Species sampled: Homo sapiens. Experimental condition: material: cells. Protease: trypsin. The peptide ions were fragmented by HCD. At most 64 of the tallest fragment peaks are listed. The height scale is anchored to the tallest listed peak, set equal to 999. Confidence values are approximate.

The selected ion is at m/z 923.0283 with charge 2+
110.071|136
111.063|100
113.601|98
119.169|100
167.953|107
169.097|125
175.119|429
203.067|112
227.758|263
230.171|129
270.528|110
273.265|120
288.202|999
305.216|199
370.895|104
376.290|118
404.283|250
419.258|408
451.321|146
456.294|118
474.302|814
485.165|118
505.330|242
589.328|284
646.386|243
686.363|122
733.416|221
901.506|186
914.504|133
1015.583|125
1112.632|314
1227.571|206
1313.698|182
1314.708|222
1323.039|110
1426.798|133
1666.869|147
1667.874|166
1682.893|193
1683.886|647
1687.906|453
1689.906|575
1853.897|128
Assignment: (+304.21)-NLNSPALLEDSVIR (very strong, 99%)
Error: +5.0 ppm
Intensity explained: 52%
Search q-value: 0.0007
Protein: GPI ethanolamine phosphate transferase 2, catalytic subunit (PIGG, Q5H8A4)
Position in protein: 136-149
Taxon: Homo sapiens
Neutral mass: 1844.042 Da
Fragment annotation: internal PA = 169.097; y1+ = 175.119; internal DS = 203.067; y2+ = 288.202; cleaved tag = 305.216; b1+ = 419.258; y4-H2O+ = 456.294; y4+ = 474.302; y5+ = 589.328; b3+ = 646.386; b4+ = 733.416; b6+ = 901.506; prec-NH3++ = 914.504; y9+ = 1015.583; y10+ = 1112.632; y12+ = 1313.698; y12+ iso1 = 1314.708; y13+ = 1426.798